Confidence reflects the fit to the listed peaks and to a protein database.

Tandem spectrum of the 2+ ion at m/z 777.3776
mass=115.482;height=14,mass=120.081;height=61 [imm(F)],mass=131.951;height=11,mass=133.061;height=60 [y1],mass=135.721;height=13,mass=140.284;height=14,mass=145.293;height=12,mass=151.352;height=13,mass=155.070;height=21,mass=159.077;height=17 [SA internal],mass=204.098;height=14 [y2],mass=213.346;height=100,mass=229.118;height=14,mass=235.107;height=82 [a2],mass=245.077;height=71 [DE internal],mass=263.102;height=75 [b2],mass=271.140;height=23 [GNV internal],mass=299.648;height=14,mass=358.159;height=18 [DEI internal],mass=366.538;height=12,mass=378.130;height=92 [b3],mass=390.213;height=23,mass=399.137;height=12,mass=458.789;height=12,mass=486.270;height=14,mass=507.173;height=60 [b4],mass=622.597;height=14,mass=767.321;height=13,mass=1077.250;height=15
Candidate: DFDEIIFGNVLSAN (65%)
Observed mass: 1552.741 Da

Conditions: The sample was obtained from Saccharomyces cerevisiae. Conditions of this sample: medium: YPD. Protease for the digest: trypsin. Recorded on Q Exactive HF.